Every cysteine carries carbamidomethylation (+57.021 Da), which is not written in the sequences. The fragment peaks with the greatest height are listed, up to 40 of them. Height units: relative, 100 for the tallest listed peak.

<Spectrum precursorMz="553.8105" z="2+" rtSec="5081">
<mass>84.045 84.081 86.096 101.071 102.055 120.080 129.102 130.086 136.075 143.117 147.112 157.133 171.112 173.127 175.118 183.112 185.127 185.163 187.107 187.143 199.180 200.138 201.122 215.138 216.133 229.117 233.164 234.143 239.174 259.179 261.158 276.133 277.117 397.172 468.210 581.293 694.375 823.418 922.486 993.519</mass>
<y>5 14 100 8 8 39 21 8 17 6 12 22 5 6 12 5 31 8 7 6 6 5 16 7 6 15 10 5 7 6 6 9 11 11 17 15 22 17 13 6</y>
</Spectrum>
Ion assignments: 147.112 is y1+ +K | 234.143 is y2+ +S | 397.172 is y3+ +M(+31.99) | 468.210 is y4+ +A | 581.293 is y5+ +L | 694.375 is y6+ +L | 823.418 is y7+ +E | 922.486 is y8+ +V | 993.519 is y9+ +A | 185.127 is b2+ +LA | 129.102 is y1-H2O+ | 130.086 is y1-NH3+ | 216.133 is y2-H2O+ | 157.133 is a2+ | 143.117 is int. AV-CO | 171.112 is int. AV | 201.122 is int. VE-CO | 229.117 is int. VE | 84.045 is E-H2O immonium | 84.081 is K-NH3 immonium | 86.096 is L/I immonium | 102.055 is E immonium
Rank 1: LAVELLAM(+31.99)SK
Reliability: 0.90
Runners-up: none
Formula: C48H87N11O16S
Theoretical neutral mass: 1105.6053 Da
Explained intensity: 68%
Cleavages seen: 9 of 9
Neutral mass: 1105.606 Da
Order not fixed by the main ion series: none

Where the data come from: Enzyme used for proteolysis: trypsin. Note that the data were acquired on Q Exactive Plus with HCD fragmentation.